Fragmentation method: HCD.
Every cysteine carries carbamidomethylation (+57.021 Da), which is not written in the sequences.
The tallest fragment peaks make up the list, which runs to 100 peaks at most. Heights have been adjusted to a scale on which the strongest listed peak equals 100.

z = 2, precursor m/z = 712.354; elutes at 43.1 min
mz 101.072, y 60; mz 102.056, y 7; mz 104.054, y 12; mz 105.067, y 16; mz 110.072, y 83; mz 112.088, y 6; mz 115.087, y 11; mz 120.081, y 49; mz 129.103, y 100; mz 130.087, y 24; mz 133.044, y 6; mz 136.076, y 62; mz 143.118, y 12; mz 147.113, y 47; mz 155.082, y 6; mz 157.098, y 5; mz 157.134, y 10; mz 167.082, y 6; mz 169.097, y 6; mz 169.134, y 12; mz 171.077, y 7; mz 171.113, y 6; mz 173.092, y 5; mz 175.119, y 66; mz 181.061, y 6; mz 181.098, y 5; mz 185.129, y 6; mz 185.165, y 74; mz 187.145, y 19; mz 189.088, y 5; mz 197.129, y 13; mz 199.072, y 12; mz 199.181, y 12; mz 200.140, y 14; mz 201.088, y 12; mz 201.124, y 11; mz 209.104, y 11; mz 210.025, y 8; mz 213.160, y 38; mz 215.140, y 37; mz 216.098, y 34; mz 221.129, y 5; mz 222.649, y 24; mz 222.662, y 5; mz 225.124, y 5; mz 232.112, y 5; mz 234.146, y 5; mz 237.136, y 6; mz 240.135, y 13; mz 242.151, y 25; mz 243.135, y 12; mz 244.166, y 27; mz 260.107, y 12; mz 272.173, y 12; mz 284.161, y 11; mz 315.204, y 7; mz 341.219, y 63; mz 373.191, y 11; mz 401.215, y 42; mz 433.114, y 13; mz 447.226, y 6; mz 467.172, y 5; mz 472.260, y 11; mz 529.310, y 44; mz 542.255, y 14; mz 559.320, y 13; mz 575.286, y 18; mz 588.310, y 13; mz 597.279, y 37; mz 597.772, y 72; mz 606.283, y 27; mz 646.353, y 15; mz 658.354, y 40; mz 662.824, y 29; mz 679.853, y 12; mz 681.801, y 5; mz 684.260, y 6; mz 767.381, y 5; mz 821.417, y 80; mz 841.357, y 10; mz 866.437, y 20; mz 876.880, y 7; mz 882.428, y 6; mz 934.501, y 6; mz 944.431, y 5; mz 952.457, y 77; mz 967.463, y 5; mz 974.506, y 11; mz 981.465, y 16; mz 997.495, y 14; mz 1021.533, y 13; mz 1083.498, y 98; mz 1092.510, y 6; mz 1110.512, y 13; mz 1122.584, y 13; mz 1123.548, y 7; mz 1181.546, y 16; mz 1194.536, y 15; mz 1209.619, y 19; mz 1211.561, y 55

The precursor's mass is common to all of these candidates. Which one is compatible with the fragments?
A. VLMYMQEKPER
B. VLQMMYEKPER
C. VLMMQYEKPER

Answer: B
For the b and y ions, the match counts are 8 for A, 14 for B and 9 for C.

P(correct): 90%
What each peak is:
ion	m/z
Q immonium	101.072
E immonium	102.056
M immonium	104.054
R-NH3 immonium	112.088
Y immonium	136.076
y1	175.119
a2	185.165
b2	213.160
QM-CO internal	232.112
LQ internal	242.151
QM internal	260.107
b3	341.219
LQM internal	373.191
y3	401.215
b4	472.260
y4	529.310
y8 2+	542.255
y9-H2O 2+	597.279
y9-NH3 2+	597.772
y9 2+	606.283
y5	658.354
y10 2+	662.824
y6	821.417
y7	952.457
y8	1083.498
y9-NH3	1194.536
y9	1211.561